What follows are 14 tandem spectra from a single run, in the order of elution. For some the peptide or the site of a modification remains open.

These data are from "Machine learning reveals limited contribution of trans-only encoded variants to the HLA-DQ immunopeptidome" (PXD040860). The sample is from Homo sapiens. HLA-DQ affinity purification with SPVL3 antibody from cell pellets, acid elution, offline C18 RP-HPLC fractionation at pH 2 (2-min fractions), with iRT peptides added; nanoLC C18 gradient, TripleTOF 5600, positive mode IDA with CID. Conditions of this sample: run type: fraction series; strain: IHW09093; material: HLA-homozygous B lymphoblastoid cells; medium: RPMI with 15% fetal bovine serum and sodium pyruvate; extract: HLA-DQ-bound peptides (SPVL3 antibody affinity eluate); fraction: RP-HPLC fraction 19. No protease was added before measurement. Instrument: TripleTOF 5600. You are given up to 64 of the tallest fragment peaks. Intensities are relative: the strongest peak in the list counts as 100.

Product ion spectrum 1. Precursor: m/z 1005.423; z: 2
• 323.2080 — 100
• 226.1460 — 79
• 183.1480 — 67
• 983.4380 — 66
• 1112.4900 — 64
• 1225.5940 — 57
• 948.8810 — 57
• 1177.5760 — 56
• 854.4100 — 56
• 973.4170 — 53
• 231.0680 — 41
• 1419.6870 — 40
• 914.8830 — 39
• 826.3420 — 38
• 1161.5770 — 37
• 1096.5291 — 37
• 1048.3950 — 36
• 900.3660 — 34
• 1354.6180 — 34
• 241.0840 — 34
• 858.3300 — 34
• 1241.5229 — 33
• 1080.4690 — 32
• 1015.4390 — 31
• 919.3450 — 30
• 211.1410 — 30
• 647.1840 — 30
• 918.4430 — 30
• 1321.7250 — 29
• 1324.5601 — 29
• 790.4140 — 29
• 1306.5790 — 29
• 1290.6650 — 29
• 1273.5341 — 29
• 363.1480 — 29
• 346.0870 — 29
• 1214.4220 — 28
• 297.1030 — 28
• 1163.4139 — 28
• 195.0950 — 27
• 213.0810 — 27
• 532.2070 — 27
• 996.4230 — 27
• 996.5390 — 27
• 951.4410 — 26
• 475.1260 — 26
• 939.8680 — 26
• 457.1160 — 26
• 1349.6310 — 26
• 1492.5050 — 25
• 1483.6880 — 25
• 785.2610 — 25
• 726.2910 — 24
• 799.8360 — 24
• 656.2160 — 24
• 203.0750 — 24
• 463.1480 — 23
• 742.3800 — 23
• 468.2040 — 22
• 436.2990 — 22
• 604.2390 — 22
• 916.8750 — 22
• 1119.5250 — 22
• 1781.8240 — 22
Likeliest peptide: LPPKPGTM[Oxidation]EEEEEDDDY
P(correct): 0.98
Measured neutral mass: 2008.831 Da
Matched peaks: y2 297.1030, y5 656.2160, y6 785.2610, y15^2 900.3660, y16^2 948.8810, b2 211.1410, b4 436.2990, b10 1096.5291, b11 1225.5940, b12 1354.6180, b13 1483.6880, b14^2 799.8360, b16^2 914.8830, y16-CH4SO^2 916.8750, y16-H2O^2 939.8680, b11-CH4SO 1161.5770, b13-CH4SO 1419.6870, a2 183.1480, prec-CH4SO^2 973.4170, prec-H2O^2 996.4230, internal-PPK 323.2080, internal-DDD 346.0870, internal-PGTM[Oxidation]E 532.2070

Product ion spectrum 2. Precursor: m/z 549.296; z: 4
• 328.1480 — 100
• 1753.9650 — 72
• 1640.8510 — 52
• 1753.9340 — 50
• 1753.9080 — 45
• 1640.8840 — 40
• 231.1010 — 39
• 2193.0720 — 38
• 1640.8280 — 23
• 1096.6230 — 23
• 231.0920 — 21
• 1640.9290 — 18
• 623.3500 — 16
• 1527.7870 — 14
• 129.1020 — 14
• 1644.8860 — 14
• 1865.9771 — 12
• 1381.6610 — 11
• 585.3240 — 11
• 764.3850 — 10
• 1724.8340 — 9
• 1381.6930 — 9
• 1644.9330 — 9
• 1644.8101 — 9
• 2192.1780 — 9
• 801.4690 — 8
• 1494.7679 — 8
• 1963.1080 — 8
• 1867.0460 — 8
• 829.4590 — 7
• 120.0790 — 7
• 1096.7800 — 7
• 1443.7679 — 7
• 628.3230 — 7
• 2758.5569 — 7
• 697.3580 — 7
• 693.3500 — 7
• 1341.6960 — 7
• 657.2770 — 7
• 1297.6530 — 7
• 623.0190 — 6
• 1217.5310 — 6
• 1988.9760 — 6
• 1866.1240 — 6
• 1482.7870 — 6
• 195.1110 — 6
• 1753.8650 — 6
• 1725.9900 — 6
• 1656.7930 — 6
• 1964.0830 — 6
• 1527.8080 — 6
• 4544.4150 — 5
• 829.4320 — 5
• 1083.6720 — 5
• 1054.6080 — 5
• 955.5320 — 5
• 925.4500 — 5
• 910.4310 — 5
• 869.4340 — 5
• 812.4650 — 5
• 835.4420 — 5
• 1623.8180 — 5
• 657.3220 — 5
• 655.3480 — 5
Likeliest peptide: KEAKKDEPKSGEEALIIPPD
P(correct): 0.99
Measured neutral mass: 2193.155 Da
Matched peaks: y2 231.1010, y3 328.1480, y14 1494.7679, y16^2 869.4340, y17 1865.9771, b7 829.4320, b9 1054.6080, b14 1527.7870, b14^2 764.3850, b15 1640.8510, b16 1753.9340, b16^3 585.3240, b17 1867.0460, b17^3 623.0190, b18 1964.0830, b18^3 655.3480, b15-NH3 1623.8180

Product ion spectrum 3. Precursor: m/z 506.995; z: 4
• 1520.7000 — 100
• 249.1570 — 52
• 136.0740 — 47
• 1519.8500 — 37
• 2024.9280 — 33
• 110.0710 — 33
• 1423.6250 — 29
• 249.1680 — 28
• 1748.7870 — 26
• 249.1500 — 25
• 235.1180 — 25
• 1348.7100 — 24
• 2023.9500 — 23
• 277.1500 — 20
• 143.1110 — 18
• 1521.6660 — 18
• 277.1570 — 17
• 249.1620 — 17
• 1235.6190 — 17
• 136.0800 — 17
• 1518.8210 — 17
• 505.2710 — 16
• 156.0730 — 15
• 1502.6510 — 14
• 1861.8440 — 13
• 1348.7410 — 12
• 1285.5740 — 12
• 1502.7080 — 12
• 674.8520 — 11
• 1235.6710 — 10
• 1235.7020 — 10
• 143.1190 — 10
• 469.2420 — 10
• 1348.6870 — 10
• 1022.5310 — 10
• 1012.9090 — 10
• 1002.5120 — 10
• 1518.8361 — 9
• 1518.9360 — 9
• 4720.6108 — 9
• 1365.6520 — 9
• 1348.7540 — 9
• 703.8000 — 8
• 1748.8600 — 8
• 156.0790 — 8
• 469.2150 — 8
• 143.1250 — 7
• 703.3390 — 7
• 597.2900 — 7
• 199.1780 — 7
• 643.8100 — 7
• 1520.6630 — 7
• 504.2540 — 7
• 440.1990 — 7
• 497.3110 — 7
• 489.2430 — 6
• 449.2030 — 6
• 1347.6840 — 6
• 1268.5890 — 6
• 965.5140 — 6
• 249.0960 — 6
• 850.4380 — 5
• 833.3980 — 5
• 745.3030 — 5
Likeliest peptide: YLIDPHTQREEPFNEH
P(correct): 0.90
Measured neutral mass: 2023.951 Da
Matched peaks: y1 156.0790, y10^2 643.8100, y11 1423.6250, y12 1520.7000, y14 1748.7870, y15 1861.8440, b2 277.1570, b4 505.2710, y10-H2O 1268.5890, y11-H2O^2 703.3390, y11-NH3^2 703.8000, y12-H2O 1502.6510, b10-H2O 1235.6190, b11-NH3 1365.6520, a2 249.1620, imm H 110.0710, imm Y 136.0740

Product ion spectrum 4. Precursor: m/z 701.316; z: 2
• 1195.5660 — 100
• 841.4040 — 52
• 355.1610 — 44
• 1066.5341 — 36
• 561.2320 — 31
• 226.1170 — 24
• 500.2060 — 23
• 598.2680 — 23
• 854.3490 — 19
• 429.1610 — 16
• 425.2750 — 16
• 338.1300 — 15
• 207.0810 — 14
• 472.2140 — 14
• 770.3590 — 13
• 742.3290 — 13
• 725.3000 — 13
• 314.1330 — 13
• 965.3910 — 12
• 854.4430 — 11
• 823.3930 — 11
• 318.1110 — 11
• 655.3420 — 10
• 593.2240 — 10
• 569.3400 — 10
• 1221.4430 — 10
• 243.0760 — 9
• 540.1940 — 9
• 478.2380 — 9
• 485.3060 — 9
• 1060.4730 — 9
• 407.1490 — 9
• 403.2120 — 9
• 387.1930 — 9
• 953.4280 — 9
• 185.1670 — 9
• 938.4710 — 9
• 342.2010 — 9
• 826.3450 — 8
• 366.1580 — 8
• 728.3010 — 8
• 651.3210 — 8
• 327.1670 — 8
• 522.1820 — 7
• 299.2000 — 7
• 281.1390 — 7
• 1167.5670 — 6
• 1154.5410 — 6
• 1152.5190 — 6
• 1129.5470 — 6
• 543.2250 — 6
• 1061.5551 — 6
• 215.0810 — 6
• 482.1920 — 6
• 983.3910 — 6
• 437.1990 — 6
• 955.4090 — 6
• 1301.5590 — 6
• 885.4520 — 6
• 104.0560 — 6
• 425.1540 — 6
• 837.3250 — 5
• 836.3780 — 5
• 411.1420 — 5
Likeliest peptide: VIEPDTDAPQEMG
P(correct): 0.99
Measured neutral mass: 1400.617 Da
Matched peaks: y2 207.0810, y5 561.2320, y10 1060.4730, b3 342.2010, b6 655.3420, b7 770.3590, b8 841.4040, b9 938.4710, b10 1066.5341, b11 1195.5660, y3-H2O 318.1110, y5-H2O 543.2250, b8-H2O 823.3930, a2 185.1670, a11 1167.5670, internal-PDT 314.1330, internal-PQE 355.1610, internal-PDTD 429.1610, internal-PDTDA 500.2060, imm M 104.0560

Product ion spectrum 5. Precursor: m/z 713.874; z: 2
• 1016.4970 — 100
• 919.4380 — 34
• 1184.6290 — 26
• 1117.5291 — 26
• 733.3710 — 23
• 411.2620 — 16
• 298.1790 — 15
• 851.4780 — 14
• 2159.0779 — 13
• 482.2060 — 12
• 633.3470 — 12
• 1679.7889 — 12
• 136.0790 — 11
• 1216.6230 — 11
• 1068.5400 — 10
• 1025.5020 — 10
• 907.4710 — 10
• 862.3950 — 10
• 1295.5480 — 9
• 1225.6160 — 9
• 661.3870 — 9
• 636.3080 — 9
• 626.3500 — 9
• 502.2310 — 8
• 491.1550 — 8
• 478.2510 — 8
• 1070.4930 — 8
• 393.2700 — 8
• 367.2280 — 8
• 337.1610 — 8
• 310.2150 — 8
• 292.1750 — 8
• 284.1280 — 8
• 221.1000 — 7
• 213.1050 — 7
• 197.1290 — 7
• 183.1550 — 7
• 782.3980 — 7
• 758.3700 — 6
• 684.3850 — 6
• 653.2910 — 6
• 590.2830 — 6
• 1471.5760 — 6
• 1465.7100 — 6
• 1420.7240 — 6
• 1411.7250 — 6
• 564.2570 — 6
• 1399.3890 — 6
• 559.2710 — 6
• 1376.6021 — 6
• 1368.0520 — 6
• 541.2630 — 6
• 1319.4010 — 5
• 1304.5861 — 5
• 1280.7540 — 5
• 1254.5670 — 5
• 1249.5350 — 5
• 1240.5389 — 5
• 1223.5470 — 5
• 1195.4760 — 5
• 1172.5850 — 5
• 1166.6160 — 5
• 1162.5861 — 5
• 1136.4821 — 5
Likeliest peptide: LPVTPGEPASISCR
P(correct): 0.99
Measured neutral mass: 1425.733 Da
Matched peaks: y4 478.2510, y6 636.3080, y7 733.3710, y8 862.3950, y9 919.4380, y10 1016.4970, y11 1117.5291, y11^2 559.2710, y12 1216.6230, b3 310.2150, b4 411.2620, a2 183.1550, internal-PGE 284.1280, internal-PVT 298.1790

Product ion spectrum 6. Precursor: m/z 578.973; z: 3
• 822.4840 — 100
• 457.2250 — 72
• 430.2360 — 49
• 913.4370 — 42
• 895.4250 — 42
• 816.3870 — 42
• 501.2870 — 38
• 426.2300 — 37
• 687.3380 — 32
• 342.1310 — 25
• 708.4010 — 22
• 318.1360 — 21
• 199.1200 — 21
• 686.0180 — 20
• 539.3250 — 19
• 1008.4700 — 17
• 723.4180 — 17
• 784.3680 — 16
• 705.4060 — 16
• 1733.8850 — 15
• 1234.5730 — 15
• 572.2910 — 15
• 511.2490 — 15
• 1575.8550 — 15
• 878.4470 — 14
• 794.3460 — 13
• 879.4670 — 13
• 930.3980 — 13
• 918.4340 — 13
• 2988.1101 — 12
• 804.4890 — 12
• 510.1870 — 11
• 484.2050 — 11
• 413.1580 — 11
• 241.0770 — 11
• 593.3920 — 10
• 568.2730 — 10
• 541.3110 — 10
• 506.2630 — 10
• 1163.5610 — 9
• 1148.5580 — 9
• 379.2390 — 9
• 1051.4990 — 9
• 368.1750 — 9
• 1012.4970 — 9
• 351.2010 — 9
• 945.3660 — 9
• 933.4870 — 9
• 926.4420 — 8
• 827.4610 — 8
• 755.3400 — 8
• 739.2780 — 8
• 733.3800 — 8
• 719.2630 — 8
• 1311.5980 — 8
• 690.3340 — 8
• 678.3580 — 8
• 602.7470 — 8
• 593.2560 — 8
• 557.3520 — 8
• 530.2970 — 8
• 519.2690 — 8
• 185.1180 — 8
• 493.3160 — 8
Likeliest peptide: LPGTAVPSVPEDAAPASR
P(correct): 0.90
Measured neutral mass: 1733.897 Da
Matched peaks: y4 430.2360, y5 501.2870, y7 687.3380, y8 816.3870, y9 913.4370, y9^2 457.2250, y10 1012.4970, b6 539.3250, b8 723.4180, b9 822.4840, b12 1163.5610, y9-H2O 895.4250, b4-H2O 351.2010, b8-H2O 705.4060, b9-H2O 804.4890, internal-PED 342.1310, internal-PGTAV 426.2300, internal-PEDAA 484.2050

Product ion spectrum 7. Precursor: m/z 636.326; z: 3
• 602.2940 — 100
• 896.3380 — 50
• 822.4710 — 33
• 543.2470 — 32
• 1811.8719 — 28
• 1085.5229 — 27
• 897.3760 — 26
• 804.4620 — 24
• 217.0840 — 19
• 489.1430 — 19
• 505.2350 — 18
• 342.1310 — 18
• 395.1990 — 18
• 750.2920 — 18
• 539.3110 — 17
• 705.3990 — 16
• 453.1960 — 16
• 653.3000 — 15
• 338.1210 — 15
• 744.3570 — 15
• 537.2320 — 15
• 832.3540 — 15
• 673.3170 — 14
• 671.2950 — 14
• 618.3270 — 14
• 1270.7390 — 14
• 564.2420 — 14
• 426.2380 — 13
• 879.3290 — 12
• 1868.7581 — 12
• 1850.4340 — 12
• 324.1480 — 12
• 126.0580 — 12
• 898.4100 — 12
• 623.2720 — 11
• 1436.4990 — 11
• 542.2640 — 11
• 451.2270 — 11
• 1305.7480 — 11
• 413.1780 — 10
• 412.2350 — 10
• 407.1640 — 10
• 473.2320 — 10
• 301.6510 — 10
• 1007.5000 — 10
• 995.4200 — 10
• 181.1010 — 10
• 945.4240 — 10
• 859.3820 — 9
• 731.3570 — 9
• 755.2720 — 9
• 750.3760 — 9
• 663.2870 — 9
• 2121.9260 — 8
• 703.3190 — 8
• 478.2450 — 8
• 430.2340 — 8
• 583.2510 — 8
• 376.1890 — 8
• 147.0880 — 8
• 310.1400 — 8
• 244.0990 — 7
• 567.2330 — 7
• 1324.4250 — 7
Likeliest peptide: LPGTAVPSVPEDAAPASRDG
P(correct): 0.90
Measured neutral mass: 1905.956 Da
Matched peaks: y5 505.2350, y6 602.2940, y6^2 301.6510, y7 673.3170, y8 744.3570, y9 859.3820, y11 1085.5229, y11^2 543.2470, b6 539.3110, b9 822.4710, b8-H2O 705.3990, b9-H2O 804.4620, internal-PED 342.1310, internal-PASR 412.2350, internal-PGTAV 426.2380

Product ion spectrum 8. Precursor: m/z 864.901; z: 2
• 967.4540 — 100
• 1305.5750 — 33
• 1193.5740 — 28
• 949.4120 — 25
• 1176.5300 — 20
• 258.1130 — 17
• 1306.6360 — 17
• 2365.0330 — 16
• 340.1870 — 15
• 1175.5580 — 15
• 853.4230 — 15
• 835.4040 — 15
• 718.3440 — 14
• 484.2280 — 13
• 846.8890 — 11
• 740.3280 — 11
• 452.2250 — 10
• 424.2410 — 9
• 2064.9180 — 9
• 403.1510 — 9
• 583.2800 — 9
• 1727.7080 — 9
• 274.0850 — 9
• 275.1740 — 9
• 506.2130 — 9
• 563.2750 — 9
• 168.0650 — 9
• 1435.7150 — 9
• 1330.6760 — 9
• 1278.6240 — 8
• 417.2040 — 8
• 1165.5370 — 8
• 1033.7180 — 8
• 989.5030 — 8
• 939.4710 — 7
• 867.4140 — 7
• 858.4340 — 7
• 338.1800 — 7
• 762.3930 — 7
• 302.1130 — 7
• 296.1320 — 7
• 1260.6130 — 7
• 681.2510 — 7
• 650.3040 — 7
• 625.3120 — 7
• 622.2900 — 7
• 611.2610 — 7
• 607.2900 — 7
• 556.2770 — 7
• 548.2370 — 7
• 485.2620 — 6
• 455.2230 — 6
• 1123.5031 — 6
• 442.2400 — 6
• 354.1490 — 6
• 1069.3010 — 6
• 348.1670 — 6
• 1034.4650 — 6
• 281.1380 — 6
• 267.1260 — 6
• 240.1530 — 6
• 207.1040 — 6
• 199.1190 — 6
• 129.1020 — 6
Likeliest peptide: TGEDIHSLNPELESST
P(correct): 0.99
Measured neutral mass: 1727.787 Da
Matched peaks: y2 207.1040, y9 989.5030, y11^2 607.2900, b4 403.1510, b7 740.3280, b8 853.4230, b9 967.4540, b9^2 484.2280, b11 1193.5740, b12 1306.6360, b13 1435.7150, b13^2 718.3440, b8-H2O 835.4040, b9-H2O 949.4120, b11-H2O 1175.5580, b11-NH3 1176.5300, a9 939.4710, internal-IHS 338.1800, internal-PEL 340.1870, internal-LESS 417.2040, internal-HSLN 452.2250

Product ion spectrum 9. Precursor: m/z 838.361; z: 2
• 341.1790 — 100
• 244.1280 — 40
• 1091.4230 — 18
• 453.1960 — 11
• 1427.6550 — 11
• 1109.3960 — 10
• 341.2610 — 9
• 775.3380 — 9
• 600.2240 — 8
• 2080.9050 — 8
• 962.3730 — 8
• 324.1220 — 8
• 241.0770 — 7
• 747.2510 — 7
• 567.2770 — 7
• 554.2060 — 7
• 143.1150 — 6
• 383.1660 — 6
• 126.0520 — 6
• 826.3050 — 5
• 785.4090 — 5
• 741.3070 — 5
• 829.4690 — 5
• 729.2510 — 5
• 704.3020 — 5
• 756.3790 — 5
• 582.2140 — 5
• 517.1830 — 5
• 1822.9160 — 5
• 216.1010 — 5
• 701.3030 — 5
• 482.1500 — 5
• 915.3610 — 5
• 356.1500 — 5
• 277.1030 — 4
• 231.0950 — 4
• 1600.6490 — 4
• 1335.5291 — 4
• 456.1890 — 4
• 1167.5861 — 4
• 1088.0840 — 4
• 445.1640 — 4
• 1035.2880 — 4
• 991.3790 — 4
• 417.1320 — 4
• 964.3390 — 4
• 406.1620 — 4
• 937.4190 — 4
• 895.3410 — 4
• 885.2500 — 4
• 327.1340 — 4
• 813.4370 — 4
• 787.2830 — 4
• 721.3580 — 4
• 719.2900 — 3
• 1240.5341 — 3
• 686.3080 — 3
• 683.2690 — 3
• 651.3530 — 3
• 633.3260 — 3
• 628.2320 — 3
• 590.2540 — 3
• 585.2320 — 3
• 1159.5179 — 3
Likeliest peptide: EEEETETNFPEPPQ
P(correct): 0.90
Measured neutral mass: 1674.707 Da
Matched peaks: y2 244.1280, y3 341.1790, y5 567.2770, y10 1159.5179, b4 517.1830, b6 747.2510, b8 962.3730, b9 1109.3960, b11 1335.5291, y4-NH3 453.1960, b2-H2O 241.0770, b5-H2O 600.2240, b6-H2O 729.2510, b9-H2O 1091.4230, a2 231.0950, internal-TN 216.1010

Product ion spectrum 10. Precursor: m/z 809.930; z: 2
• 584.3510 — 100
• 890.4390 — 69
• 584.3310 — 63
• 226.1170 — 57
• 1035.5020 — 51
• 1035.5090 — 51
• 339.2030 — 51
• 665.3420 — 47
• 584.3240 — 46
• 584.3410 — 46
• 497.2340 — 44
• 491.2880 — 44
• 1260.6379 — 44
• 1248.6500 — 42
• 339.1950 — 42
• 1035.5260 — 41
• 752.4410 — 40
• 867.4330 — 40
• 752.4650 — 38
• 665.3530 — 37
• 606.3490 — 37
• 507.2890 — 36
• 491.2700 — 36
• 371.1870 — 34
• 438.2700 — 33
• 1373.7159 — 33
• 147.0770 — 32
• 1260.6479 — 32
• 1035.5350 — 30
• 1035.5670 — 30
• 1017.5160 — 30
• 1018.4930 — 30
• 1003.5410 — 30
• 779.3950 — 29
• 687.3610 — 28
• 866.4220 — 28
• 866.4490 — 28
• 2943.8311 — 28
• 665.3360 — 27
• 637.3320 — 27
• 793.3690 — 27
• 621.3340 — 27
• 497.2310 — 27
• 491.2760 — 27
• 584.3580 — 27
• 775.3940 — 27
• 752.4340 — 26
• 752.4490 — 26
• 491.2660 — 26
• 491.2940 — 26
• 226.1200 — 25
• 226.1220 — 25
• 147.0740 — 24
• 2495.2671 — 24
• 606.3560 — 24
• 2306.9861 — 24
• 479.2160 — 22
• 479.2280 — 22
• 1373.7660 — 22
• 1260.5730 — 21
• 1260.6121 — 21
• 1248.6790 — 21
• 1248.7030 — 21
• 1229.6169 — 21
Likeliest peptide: IEQPPTSNPAPQIVQ
P(correct): 0.99
Measured neutral mass: 1617.845 Da
Matched peaks: y1 147.0770, y5 584.3410, y7 752.4340, y8 866.4490, y12 1248.6500, b3 371.1870, b8 867.4330, b10 1035.5090, b12 1260.6121, b13 1373.7159, b10-H2O 1017.5160, b10-NH3 1018.4930

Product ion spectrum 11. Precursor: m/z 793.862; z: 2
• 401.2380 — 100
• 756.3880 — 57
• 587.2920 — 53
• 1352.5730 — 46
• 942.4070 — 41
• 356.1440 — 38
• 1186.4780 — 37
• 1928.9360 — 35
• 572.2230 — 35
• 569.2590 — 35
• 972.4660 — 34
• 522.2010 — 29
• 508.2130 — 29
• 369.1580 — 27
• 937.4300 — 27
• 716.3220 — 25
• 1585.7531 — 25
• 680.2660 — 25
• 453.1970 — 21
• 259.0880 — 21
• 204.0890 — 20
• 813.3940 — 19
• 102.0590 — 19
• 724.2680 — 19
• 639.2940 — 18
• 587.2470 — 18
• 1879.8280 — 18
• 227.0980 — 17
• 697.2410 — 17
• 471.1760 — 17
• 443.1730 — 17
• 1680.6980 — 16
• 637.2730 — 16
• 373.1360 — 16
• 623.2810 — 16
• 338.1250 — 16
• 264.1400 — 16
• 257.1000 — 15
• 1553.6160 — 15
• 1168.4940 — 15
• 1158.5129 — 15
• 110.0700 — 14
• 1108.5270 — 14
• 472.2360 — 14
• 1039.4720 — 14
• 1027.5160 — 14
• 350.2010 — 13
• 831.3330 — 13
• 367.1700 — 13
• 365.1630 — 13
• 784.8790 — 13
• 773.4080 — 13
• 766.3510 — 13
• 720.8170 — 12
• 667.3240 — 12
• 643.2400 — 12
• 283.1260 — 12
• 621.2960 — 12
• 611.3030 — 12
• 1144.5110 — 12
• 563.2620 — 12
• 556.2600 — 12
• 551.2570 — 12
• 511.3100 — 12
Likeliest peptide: DEPTTATDPEEPSVV
P(correct): 0.90
Measured neutral mass: 1585.709 Da
Matched peaks: y4 401.2380, y7 756.3880, y9 972.4660, y11 1144.5110, b4 443.1730, b7 716.3220, b8 831.3330, b11 1186.4780, b11-H2O 1168.4940, b13-H2O 1352.5730, prec-H2O^2 784.8790, internal-PEE 356.1440, internal-PEEP 453.1970, internal-DPEE 471.1760, internal-PTTAT 472.2360, internal-PEEPSV 639.2940

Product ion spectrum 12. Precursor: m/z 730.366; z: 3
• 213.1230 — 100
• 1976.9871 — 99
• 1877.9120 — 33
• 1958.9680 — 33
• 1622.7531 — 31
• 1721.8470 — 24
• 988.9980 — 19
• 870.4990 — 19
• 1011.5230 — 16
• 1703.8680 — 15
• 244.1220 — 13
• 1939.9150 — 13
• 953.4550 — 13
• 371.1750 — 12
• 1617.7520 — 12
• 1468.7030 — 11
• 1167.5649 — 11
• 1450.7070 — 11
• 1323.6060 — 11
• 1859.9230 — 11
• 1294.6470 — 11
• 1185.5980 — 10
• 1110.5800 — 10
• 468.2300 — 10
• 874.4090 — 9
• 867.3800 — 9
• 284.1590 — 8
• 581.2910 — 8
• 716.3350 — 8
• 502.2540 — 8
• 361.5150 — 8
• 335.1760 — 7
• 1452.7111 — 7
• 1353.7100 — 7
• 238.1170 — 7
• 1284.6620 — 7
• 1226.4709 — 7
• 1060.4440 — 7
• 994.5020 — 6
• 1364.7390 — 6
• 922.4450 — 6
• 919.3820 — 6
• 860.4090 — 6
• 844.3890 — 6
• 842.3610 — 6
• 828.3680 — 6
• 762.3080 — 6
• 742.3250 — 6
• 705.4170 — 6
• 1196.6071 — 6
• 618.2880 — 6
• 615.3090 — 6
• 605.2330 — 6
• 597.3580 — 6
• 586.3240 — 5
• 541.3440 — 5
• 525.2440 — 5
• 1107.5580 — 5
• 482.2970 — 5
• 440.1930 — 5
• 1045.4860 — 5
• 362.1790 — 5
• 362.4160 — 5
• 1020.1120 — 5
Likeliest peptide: GPGPESSPVVVRTDEDVPSAPP
P(correct): 0.60
Measured neutral mass: 2188.076 Da
Matched peaks: y2 213.1230, y3 284.1590, y5 468.2300, b6 525.2440, b16 1622.7531, b17 1721.8470, b19^2 953.4550, b20 1976.9871, b20^2 988.9980, b17-H2O 1703.8680, b20-H2O 1958.9680

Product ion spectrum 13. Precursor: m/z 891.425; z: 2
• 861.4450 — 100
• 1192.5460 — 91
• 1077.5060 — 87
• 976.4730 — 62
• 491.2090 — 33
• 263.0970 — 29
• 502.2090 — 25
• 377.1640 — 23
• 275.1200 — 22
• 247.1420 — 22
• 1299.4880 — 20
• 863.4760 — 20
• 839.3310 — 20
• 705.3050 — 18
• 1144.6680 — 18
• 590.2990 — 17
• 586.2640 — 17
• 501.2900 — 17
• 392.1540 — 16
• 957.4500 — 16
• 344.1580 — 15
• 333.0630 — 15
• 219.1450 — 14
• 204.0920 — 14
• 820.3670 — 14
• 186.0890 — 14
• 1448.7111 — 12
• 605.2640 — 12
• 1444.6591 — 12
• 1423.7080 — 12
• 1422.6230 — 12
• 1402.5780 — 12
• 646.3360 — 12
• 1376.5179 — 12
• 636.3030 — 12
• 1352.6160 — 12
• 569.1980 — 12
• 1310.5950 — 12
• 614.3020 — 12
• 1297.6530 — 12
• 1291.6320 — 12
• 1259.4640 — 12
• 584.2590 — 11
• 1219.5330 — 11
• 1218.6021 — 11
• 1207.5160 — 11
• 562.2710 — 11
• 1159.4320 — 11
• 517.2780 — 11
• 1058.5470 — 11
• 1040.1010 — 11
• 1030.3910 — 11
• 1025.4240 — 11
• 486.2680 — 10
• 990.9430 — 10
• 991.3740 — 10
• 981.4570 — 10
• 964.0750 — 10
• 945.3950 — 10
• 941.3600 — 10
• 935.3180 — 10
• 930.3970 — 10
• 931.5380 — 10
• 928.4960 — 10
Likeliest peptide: VFDEVDTDQSGVLSDR
P(correct): 0.90
Measured neutral mass: 1780.835 Da
Matched peaks: y3 377.1640, y6 646.3360, y8 861.4450, y9 976.4730, y10 1077.5060, y11 1192.5460, y12 1291.6320, b2 247.1420, b4 491.2090, b5 590.2990, b6 705.3050, b3-H2O 344.1580, a2 219.1450, internal-FD 263.0970

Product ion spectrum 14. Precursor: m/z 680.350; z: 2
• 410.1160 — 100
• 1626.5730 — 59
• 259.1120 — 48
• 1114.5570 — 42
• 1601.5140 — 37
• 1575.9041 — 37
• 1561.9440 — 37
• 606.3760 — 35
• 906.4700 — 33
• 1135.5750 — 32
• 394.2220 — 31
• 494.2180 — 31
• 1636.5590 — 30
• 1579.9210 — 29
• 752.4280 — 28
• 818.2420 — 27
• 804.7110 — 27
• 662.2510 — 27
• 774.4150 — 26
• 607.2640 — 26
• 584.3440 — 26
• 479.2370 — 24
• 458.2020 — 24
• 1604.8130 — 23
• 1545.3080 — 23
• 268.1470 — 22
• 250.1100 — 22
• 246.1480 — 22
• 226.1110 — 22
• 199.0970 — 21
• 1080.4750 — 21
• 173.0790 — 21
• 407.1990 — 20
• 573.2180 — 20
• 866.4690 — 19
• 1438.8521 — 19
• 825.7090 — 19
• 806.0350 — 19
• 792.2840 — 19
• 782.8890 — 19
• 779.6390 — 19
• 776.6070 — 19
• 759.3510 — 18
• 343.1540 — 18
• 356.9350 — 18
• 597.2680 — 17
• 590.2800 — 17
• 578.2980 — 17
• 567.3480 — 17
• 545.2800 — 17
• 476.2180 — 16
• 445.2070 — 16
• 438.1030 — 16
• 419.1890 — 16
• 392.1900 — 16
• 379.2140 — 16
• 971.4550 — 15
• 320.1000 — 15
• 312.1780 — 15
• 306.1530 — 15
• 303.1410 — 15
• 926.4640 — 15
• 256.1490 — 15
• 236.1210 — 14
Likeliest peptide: [Gln->pyro-Glu]-QPPTSNPAPQIVQ
P(correct): 0.99
Measured neutral mass: 1358.685 Da
Matched peaks: y2 246.1480, y5 584.3440, y7 752.4280, y8 866.4690, b3 306.1530, b4 407.1990, b5 494.2180, b11 1114.5570, b5-H2O 476.2180, b6-H2O 590.2800, b8-NH3 759.3510